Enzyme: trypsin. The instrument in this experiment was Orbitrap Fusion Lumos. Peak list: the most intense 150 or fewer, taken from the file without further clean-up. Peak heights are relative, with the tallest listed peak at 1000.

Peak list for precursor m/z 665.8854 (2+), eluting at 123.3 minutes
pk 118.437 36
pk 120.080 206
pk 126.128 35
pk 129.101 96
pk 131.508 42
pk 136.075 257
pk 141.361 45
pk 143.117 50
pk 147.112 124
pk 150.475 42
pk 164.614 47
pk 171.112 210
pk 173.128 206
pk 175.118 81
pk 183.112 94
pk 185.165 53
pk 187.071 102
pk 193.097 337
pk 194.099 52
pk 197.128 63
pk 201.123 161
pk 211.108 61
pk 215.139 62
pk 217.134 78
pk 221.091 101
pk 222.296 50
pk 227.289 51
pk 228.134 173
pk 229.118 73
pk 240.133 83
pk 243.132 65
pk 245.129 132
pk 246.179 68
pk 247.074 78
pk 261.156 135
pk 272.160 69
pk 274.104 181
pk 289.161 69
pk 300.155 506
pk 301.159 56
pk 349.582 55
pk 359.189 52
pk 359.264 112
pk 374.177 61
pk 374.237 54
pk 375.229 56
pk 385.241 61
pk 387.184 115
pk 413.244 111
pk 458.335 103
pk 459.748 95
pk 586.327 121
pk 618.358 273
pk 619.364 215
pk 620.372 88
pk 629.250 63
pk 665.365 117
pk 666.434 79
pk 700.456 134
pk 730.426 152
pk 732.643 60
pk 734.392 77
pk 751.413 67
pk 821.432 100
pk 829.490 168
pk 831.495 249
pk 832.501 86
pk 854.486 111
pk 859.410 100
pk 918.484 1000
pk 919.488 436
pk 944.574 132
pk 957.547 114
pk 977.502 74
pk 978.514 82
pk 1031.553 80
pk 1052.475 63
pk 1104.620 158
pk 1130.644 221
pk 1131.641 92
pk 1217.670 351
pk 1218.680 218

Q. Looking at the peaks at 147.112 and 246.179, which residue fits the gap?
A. The interval measures 99.067 and matches valine (V), residue mass 99.068.

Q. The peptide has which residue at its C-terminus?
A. Residue: lysine (K).

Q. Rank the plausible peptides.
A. {"ISGEIMELVLVK": "99%"}

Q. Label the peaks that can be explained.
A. 147.11 = y1 +K; 246.18 = y2 +V; 359.26 = y3 +L; 458.34 = y4 +V; 700.46 = y6 +EL; 831.50 = y7 +M; 944.57 = y8 +I; 1130.64 = y10 +GE; 1217.67 = y11 +S; 201.12 = b2 +IS; 387.18 = b4 +GE; 129.10 = y1-H2O; 183.11 = b2-H2O; 240.13 = b3-H2O; 173.13 = a2; 359.19 = a4; 274.10 = int SGE; 300.16 = int GEI; 301.16 = int GEI isotope; 832.50 = y7 isotope; 1131.64 = y10 isotope; 1218.68 = y11 isotope

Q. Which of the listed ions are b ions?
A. b2 and b4.